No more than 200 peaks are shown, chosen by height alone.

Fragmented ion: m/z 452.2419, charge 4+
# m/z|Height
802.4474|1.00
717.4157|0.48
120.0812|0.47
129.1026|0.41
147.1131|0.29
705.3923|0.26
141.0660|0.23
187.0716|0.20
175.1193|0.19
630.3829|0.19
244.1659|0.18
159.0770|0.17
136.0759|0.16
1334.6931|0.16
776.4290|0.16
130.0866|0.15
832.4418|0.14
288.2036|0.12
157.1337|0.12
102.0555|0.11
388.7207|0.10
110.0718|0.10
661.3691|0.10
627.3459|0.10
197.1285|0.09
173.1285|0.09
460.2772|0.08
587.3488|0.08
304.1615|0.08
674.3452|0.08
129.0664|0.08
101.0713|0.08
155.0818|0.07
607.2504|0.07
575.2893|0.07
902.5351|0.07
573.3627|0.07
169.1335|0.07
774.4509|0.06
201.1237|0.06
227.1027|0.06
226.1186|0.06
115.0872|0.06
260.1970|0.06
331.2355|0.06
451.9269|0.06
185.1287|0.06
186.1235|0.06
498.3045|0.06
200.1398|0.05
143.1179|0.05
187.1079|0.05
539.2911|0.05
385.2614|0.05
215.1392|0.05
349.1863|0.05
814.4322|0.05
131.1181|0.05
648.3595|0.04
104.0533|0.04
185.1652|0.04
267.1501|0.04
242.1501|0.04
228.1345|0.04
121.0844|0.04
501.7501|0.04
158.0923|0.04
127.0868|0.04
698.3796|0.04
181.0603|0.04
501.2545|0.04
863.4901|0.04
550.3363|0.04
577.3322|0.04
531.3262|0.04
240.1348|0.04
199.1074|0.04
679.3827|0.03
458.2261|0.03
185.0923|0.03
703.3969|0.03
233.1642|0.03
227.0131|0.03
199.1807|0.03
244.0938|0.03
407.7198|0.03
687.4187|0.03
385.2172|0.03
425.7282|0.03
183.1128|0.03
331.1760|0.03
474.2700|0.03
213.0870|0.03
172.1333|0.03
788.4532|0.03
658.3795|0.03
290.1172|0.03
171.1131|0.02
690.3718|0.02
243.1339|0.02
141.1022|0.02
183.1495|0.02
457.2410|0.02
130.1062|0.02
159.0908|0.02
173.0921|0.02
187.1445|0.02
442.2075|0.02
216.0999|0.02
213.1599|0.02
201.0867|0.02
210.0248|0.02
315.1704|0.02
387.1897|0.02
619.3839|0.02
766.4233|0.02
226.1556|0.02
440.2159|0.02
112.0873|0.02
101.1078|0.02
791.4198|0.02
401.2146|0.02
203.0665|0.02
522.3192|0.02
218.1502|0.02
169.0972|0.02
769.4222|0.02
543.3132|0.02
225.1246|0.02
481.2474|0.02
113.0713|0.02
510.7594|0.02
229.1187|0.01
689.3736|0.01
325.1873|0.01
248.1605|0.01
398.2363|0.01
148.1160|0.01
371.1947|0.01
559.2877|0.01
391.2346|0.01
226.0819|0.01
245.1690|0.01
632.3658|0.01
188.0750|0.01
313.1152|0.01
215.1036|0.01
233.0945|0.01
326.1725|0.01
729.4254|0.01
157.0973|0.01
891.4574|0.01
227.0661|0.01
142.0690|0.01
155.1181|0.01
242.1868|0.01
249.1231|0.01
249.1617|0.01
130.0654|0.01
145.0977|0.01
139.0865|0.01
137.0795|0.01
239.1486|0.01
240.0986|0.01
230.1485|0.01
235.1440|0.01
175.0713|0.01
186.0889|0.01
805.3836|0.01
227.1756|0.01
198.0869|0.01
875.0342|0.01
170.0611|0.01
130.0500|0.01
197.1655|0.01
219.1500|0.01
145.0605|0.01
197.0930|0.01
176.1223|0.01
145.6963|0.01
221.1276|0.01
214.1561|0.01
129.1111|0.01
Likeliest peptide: GKYPEVLQDPEFQKK [99%]
Formula: C83H128N20O25 | Calculated mass: 1804.9359 Da | Bonds covered: 9 of 14 | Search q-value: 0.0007 | Neutral mass: 1804.938 Da
Assigned peaks: 101.0713 imm Q | 101.1078 imm K | 102.0555 imm E | 120.0812 imm F | 121.0844 imm F isotope | 129.1026 y_1-18 | 130.0866 y_1-17 | 136.0759 imm Y | 137.0795 imm Y isotope | 147.1131 y_1 | 148.1160 y_1 isotope | 169.0972 b_2-17 | 186.1235 b_2 | 326.1725 int PEV | 331.1760 b_3-18 | 349.1863 b_3 | 385.2172 b_7-18(2+) | 388.7207 y_6(2+) | 501.2545 y_8-18(2+) | 501.7501 y_8-17(2+) | 550.3363 y_4 | 575.2893 b_5 | 661.3691 y_5-18 | 674.3452 b_6 | 679.3827 y_5 | 769.4222 b_7-18 | 776.4290 y_6 | 891.4574 y_7

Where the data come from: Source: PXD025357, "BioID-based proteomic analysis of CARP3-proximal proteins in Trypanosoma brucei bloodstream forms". Organism(s): Trypanosoma brucei. Sample conditions: material: cells; time: bloodstream form. Proteins were digested with trypsin. The instrument in this experiment was Q Exactive. Processing: isotope clusters collapsed and converted to charge 1; other peaks left as measured.